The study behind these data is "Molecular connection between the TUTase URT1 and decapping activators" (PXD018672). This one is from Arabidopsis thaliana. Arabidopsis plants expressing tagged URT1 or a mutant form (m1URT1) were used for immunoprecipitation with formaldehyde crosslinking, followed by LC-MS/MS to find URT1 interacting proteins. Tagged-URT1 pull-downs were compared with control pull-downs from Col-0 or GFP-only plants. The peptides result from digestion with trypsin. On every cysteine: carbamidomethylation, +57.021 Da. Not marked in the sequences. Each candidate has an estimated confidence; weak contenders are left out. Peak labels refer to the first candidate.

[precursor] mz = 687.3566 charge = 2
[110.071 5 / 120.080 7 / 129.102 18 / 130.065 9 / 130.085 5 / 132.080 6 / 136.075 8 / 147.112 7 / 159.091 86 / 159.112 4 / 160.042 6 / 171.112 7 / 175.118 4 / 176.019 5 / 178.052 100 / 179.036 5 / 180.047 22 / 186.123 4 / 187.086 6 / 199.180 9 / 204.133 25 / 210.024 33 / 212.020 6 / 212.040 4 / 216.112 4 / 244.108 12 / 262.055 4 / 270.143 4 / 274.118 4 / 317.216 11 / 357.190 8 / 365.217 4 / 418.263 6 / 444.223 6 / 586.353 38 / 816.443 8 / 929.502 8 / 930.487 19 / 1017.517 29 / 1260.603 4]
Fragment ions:
147.112 → y_1
204.133 → y_2
317.216 → y_3
418.263 → y_4
586.353 → y_6
816.443 → y_8
930.487 → y_9
1017.517 → y_10
171.112 → b_2
357.190 → b_3
444.223 → b_4
129.102 → y_1-H2O
130.085 → y_1-NH3
186.123 → y_2-H2O
216.112 → internal GW-CO
244.108 → internal GW
270.143 → internal TPA
274.118 → internal WS
159.091 → imm(W)
First choice: LGWSNETPATIGK - 99%
Mods: none
Molecular formula: C61H96N16O20
Mass error: -0.0 ppm
Matched intensity: 54%